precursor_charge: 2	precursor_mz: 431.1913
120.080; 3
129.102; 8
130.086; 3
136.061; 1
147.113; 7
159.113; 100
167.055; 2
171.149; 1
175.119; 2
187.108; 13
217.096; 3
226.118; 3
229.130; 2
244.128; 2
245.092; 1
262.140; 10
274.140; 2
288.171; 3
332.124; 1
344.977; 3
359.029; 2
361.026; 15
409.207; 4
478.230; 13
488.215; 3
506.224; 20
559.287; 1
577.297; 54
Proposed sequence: SVVS(ph)FDK (99%)
Modified residues: phosphorylation on S4 | Molecular formula: C35H57N8O15P | Monoisotopic mass: 860.3681 Da | Mass error: -0.1 ppm | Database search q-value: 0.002 | Protein match: Scaffold attachment factor B1 (Safb, D3YXK2) | Position in protein: 623-629 | Protein's organism: Mus musculus | Measured neutral mass: 860.368 Da | Residues whose order the peaks leave open: S1-V2, V3-S4
Ion assignments:
immonium F 120.080
y(1)-H2O 129.102
y(1)-NH3 130.086
y(1) 147.113
a(2) 159.113
b(2) 187.108
y(2)-H2O 244.128
y(2) 262.140
y(3) 409.207
y(4)-H3PO4 478.230
y(5)-H3PO4 577.297

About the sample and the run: Species sampled: Mus musculus. The sample: extract: phosphopeptides (titanium dioxide enrichment). Digestion was done with trypsin. The instrument used was Q Exactive.